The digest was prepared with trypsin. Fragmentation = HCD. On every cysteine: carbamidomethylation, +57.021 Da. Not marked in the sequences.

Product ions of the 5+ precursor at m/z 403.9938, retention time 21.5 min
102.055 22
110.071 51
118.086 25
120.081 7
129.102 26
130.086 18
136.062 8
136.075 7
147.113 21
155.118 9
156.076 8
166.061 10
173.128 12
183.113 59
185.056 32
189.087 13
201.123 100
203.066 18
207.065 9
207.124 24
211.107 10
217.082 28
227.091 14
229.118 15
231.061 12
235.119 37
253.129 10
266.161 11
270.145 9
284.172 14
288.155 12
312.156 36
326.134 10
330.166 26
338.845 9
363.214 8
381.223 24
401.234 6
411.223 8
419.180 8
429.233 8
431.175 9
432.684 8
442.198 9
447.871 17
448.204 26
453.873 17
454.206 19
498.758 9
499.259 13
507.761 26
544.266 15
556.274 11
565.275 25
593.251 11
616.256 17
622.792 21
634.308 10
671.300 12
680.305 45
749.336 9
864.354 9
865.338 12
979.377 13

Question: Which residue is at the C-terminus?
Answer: Lysine, K.

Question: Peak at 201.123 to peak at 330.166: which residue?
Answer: Peak-to-peak difference 129.043; matches glutamate (E), residue mass 129.043.

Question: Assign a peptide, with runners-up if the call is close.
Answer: LSEVDIDDDERPHNPHK
How sure: 99%

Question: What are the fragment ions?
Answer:
ion	m/z
imm E	102.055
imm H	110.071
y1-H2O	129.102
y1-NH3	130.086
y1	147.113
a2	173.128
b2-H2O	183.113
internal SE-CO	189.087
b2	201.123
internal DD-CO	203.066
internal PH-CO	207.124
internal EV-H2O	211.107
internal SE	217.082
internal EV	229.118
internal DD	231.061
internal PH	235.119
y2-H2O	266.161
y2	284.172
b3-H2O	312.156
b3	330.166
y8³⁺	338.845
y3-H2O	363.214
y3	381.223
b4-H2O	411.223
b4	429.233
internal SEVD	431.175
y11³⁺	453.873
y11³⁺ M+1	454.206
y8-H2O²⁺	498.758
y8²⁺	507.761
b5	544.266
y9-H2O²⁺	556.274
y9²⁺	565.275
y10²⁺	622.792
y11-H2O²⁺	671.300
y11²⁺	680.305